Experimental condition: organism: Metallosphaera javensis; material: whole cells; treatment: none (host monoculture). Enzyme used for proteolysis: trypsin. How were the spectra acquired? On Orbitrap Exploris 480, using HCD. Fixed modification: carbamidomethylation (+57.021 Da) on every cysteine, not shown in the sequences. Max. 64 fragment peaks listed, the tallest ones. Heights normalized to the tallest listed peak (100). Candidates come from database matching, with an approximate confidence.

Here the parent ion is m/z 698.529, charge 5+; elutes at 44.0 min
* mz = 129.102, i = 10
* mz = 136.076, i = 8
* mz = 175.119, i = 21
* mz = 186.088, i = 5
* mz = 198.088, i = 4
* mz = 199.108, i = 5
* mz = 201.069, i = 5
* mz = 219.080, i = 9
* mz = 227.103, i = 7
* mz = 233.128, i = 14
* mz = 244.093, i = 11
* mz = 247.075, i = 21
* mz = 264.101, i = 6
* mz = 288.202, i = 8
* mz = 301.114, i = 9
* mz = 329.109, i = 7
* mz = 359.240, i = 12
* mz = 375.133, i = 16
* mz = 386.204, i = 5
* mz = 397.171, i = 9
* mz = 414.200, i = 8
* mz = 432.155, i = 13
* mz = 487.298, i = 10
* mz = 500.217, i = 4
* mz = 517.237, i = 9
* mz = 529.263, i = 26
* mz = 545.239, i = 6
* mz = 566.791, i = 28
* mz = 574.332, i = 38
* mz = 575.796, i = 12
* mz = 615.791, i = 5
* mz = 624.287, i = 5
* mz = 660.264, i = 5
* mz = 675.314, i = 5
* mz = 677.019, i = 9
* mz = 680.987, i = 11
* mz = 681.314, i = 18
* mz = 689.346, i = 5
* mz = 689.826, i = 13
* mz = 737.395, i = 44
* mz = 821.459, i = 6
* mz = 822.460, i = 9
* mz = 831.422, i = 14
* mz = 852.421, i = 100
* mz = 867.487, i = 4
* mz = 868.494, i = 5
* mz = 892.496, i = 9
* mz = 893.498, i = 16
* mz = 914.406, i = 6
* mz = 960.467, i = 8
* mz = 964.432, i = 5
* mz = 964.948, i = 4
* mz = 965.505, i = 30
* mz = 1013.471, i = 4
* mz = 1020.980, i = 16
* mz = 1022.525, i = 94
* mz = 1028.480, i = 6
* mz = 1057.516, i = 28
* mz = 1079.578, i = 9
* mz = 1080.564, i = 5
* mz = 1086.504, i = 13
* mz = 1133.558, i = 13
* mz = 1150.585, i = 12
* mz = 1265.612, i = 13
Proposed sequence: IGDKPCGDAVSKEHFDNLGMPYPEGEQLEQK
Confidence: 90%
Next best: none found
Modifications: only the fixed ones
Matched intensity: 18%
Assigned peaks:
mz,ion
831.422,y(7)
960.467,y(8)
1057.516,y(9)
529.263,y(9)(2+)
914.406,b(9)
1013.471,b(10)
624.287,b(17)(3+)
1020.980,b(19)(2+)
680.987,b(19)(3+)
1086.504,b(20)(2+)
129.102,y(1)-18
386.204,y(3)-18
199.108,b(4)-17(2+)
136.076,imm(Y)